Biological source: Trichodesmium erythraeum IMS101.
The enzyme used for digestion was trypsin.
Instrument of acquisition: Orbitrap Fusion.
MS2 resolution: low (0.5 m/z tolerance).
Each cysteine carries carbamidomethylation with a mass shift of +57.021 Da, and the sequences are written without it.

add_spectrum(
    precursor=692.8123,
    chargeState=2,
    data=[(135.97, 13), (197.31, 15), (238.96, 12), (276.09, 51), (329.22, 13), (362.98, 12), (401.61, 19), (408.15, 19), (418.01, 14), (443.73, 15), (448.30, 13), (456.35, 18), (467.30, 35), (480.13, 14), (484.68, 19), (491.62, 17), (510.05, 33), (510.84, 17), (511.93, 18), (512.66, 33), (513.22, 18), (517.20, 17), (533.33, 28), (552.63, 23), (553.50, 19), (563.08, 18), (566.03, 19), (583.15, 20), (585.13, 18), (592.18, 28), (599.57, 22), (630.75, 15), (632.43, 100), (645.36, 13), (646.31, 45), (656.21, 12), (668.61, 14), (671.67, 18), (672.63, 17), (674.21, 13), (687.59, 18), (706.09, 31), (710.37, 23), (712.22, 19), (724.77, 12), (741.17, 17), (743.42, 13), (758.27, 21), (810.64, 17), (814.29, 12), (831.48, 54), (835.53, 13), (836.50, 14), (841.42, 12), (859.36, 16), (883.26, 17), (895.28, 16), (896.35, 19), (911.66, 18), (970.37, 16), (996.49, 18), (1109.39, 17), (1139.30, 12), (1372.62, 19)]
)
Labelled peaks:
| m/z | ion |
|---|---|
| 510.05 | y4 |
| 895.28 | y7 +QEQ |
| 448.30 | y7++ |
| 996.49 | y8 +T |
| 276.09 | y2 or b2 |
| 1109.39 | b9 or y9 |
| 135.97 | Imm-Y |
Peptide: DCLTQEQAYTR
Estimated confidence: fairly confident
Elemental formula: C56H89N17O22S; Precursor mass error: +0.8 ppm; Bond coverage: 3 of 10; Protein: Dephospho-CoA kinase (coaE, Q119J3); Protein positions: 167-177; Residues whose order the peaks leave open: D1-L3, Q5-Q7, A8-R11